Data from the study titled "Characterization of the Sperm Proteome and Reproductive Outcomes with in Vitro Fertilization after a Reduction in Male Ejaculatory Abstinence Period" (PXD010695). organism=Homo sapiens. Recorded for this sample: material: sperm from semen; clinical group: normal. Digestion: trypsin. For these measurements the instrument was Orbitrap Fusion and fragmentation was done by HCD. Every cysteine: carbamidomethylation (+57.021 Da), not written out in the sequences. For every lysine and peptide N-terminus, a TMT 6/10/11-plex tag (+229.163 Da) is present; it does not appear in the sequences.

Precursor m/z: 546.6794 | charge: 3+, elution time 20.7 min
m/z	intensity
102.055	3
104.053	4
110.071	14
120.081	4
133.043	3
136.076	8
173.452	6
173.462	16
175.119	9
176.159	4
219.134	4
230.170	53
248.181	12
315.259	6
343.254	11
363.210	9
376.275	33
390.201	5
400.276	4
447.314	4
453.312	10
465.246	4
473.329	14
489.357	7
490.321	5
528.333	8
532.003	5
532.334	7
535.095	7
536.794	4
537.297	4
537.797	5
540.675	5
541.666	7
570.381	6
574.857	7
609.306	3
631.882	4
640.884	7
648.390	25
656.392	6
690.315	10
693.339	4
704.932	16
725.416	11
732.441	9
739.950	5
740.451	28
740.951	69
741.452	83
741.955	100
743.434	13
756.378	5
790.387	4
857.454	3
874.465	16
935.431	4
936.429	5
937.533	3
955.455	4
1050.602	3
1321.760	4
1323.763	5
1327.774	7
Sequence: LFNETAKK (90%)
Modified residues: only the fixed ones | Molecular formula: C67[13C]12H131N14[15N]3O19 | Matched intensity: 21% | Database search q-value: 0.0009 | Protein match: Small kinetochore-associated protein (KNSTRN, Q9Y448) | Position in protein: 261-268 | Species: Homo sapiens
Marked peaks:
102.055	3	imm(E)
104.053	4	unknown
110.071	14	unknown
120.081	4	imm(F)
133.043	3	unknown
136.076	8	unknown
173.452	6	unknown
173.462	16	unknown
175.119	9	unknown
176.159	4	unknown
219.134	4	unknown
230.170	53	cleaved tag
248.181	12	unknown
315.259	6	a_1
343.254	11	b_1
363.210	9	unknown
376.275	33	y_1
390.201	5	unknown
400.276	4	unknown
447.314	4	unknown
453.312	10	y_4^2+
465.246	4	unknown
473.329	14	unknown
489.357	7	unknown
490.321	5	b_2
528.333	8	unknown
532.003	5	unknown
532.334	7	unknown
535.095	7	unknown
536.794	4	unknown
537.297	4	unknown
537.797	5	unknown
540.675	5	p-18^3+
541.666	7	unknown
570.381	6	unknown
574.857	7	y_6^2+
609.306	3	unknown
631.882	4	b_7^2+
640.884	7	unknown
648.390	25	y_7^2+
656.392	6	unknown
690.315	10	unknown
693.339	4	unknown
704.932	16	unknown
725.416	11	unknown
732.441	9	unknown
739.950	5	unknown
740.451	28	unknown
740.951	69	unknown
741.452	83	unknown
741.955	100	unknown
743.434	13	unknown
756.378	5	unknown
790.387	4	unknown
857.454	3	unknown
874.465	16	unknown
935.431	4	unknown
936.429	5	unknown
937.533	3	unknown
955.455	4	unknown
1050.602	3	unknown
1321.760	4	unknown
1323.763	5	unknown
1327.774	7	unknown